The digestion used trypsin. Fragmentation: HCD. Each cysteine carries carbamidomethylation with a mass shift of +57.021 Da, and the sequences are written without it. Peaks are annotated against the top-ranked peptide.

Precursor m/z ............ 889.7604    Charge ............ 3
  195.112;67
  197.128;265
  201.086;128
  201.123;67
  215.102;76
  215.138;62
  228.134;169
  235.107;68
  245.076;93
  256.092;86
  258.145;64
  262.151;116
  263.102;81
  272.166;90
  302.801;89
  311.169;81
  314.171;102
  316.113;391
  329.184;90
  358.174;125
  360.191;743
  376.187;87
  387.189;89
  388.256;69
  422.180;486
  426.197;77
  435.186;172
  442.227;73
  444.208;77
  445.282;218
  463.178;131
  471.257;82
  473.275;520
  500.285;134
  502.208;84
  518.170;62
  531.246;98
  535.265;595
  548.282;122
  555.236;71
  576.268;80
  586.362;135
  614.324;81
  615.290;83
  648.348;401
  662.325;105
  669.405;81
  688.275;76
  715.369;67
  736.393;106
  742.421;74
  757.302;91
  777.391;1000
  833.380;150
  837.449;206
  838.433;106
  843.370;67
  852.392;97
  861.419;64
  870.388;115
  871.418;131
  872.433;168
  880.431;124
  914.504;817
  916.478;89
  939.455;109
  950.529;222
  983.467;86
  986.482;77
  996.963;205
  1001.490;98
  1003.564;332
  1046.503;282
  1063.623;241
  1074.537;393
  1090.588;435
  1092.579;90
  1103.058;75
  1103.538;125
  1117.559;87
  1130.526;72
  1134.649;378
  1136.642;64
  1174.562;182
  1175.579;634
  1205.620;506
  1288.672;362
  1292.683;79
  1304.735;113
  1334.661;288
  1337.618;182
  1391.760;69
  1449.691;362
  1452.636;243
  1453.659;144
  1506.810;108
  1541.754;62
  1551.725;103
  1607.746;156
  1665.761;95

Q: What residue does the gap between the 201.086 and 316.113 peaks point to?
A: Observed difference: 115.027. Matching residue: aspartate (D). Residue mass: 115.027.

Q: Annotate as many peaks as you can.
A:
  500.285 y_4
  614.324 y_5 +N
  742.421 y_6 +K
  986.482 y_8 +ED
  1174.562 y_10 +GM
  1337.618 y_11 +Y
  1452.636 y_12 +D
  1551.725 y_13 +V
  1665.761 y_14 +N
  833.380 y_14++
  939.455 y_16++ +VI
  996.963 y_17++ +D
  1046.503 y_18++ +V
  1103.058 y_19++ +I
  201.086 b_2 +AE
  316.113 b_3 +D
  463.178 b_4 +F
  576.268 b_5 +I
  871.418 b_8-H2O
  435.186 a_4

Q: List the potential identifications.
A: AEDFIVDVINVDYGMEDKNPIDR (confidence 99%)
Likely interfering peptide: TAVDSGIALLTNFQVTK (2+), giving b_4 387.189, y_6 736.393, y_7 837.449, y_8 950.529, y_10 1134.649, y_14 1506.810